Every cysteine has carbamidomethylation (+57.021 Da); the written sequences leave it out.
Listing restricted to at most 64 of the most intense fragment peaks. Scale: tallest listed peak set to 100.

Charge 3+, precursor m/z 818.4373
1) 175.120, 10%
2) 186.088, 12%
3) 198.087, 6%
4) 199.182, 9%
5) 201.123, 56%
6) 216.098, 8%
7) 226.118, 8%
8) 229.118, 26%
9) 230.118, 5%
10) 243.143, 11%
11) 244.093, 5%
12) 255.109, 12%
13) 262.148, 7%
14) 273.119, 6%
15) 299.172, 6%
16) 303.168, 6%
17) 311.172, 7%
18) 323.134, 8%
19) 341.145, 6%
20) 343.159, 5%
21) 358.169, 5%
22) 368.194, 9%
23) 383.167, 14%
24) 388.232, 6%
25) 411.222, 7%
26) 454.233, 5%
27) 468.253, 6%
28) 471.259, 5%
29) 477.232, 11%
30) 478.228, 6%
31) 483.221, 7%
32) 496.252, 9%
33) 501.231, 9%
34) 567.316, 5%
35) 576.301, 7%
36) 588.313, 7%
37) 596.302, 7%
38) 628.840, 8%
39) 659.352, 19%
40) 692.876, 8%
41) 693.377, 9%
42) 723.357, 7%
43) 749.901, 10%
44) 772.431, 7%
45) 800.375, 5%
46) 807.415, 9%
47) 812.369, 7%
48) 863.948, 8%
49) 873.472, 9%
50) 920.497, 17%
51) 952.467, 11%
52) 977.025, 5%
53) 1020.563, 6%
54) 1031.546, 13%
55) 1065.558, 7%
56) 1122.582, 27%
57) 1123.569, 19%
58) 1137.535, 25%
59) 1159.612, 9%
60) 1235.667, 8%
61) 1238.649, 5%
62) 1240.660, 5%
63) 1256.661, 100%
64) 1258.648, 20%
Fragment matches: y1 = 175.120; y4 = 388.232; y6 = 588.313; y7 = 659.352; y8 = 772.431; y9 = 873.472; y11 = 1031.546; y13 = 1159.612; y14 = 1256.661; y14^2 = 628.840; y15^2 = 692.876; y16^2 = 749.901; y17^2 = 807.415; y18^2 = 863.948; y19^2 = 920.497; y20^2 = 977.025; y21^2 = 1020.563; b2 = 229.118; b5 = 501.231; y14-18 = 1238.649; b5-18 = 483.221; b6-18 = 596.302; a2 = 201.123; int. QS-18 = 198.087; int. QS = 216.098; int. PGA = 226.118; int. NK = 243.143; int. GQS-18 = 255.109; int. GQS = 273.119; int. LGQ = 299.172; int. IDN = 343.159; int. DNK = 358.169; int. IDNK = 471.259; y15^2+i = 693.377
Top hit: DLGQSIIIDNKPGAGTTIAAEAAAR
Posterior probability: 0.99
Monoisotopic mass: 2452.2922 Da
Mass error: -0.9 ppm
Matched intensity: 61%
Observed mass: 2452.290 Da
Likely interfering peptide: GGAGGTIGLTQFVNTDK [z=2] - b3 = 186.088; y4 = 477.232; y5 = 576.301; y8 = 952.467; y9 = 1065.558; y10 = 1122.582; y11 = 1235.667

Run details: The material is from Cupriavidus metallidurans CH34. Recorded for this sample: medium: Tris-buffered mineral salt medium with sodium gluconate. The protein sample was treated with trypsin for digestion. Instrument: Orbitrap Exploris 480, HCD.